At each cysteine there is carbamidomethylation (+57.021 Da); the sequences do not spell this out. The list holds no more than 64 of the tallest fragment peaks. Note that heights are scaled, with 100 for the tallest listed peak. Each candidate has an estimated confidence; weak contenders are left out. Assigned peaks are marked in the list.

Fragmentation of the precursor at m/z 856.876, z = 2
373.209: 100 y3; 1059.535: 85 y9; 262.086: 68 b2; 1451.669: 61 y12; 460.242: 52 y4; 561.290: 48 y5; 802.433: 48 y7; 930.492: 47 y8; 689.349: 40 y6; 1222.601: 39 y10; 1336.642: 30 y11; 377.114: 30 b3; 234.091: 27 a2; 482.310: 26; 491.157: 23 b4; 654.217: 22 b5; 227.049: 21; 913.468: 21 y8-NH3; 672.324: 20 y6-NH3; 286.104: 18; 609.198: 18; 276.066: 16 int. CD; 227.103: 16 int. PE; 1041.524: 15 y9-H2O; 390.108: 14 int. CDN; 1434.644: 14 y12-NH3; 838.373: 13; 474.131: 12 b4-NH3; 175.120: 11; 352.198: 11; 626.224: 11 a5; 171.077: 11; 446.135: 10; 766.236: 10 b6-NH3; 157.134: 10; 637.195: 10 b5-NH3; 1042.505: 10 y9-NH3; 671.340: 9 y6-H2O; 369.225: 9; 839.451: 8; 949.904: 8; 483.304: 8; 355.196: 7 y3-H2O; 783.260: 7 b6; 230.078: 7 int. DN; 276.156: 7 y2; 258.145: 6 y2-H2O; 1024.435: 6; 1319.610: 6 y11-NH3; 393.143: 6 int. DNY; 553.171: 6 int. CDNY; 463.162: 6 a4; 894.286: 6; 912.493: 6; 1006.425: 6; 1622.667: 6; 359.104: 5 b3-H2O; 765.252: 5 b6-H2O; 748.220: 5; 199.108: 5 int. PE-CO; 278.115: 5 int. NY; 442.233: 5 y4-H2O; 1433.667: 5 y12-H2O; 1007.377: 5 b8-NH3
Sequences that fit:
- TCDNYEQLQTSPEK (high)
Molecular formula: C70H109N19O29S; Share of listed intensity explained: 82%; From protein: Hemocytin (P98092); Position in protein: 2244-2257; Organism: Bombyx mori; Observed mass: 1711.737 Da; Order not fixed by the main ion series: T1-C2, E13-K14

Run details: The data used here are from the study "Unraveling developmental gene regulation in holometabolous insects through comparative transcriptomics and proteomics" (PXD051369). Sample source (organism): Bombyx mori. The sample: material: whole animal; time: pupa, day 3 post-pupation; stage: pupa. Proteins were digested with trypsin. Spectra from Orbitrap Exploris 480, fragmentation method HCD.